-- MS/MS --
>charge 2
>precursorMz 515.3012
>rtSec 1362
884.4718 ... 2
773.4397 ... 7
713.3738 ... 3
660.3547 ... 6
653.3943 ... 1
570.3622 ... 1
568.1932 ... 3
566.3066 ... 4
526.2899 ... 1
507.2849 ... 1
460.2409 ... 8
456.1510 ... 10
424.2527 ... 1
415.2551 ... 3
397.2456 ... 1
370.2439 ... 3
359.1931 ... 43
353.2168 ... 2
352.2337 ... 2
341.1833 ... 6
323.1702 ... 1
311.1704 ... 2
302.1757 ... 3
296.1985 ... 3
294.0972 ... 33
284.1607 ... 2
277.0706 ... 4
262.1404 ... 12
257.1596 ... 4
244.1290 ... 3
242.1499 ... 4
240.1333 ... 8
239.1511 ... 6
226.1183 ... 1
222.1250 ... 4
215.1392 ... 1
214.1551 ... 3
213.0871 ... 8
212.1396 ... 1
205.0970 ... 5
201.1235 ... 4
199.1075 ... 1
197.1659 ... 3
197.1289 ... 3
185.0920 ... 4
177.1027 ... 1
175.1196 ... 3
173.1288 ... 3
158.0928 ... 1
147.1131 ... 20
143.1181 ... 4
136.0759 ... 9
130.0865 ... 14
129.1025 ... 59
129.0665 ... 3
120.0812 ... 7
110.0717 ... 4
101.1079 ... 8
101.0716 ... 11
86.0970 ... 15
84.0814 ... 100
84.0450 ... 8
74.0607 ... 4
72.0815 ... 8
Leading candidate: KQLSLTPDK
Estimated probability: 0.99
Other contenders: -
Mods: none; Elemental formula: C45H80N12O15; Backbone bonds with an ion: 6 of 8; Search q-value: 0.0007; Protein match: Acyl carrier protein 1, chloroplastic (ACP1, P11829); Species: Arabidopsis thaliana; Precursor neutral mass: 1028.588 Da
Assignments: 74.0607 = imm(T); 84.0450 = imm(Q-NH3); 84.0814 = imm(K-NH3); 86.0970 = imm(L/I); 101.0716 = imm(Q); 101.1079 = a1; 129.1025 = y1-H2O; 130.0865 = y1-NH3; 147.1131 = y1; 239.1511 = b2-H2O; 240.1333 = b2-NH3; 244.1290 = y2-H2O; 257.1596 = b2; 262.1404 = y2; 341.1833 = y3-H2O; 352.2337 = b3-H2O; 353.2168 = b3-NH3; 359.1931 = y3; 370.2439 = b3; 415.2551 = LSLT internal; 460.2409 = y4; 570.3622 = b5; 653.3943 = b6-H2O; 660.3547 = y6; 773.4397 = y7; 884.4718 = y8-NH3

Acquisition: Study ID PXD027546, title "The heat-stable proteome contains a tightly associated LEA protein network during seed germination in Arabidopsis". Species of origin: Arabidopsis thaliana. The study follows Arabidopsis seed germination over 72 hours, from dry seed through 24, 36, 48, 60 and 72 hours after imbibition. It focuses on the heat-stable proteome, including late embryogenesis abundant proteins, alongside primary metabolites. Three biological replicates per time point were used for proteomics. Sample conditions: strain: Col-0; genotype: wild type; extract: heat-stable protein fraction. Proteins were cut into peptides with trypsin. The instrument in this experiment was Q Exactive HF; ions were fragmented by HCD.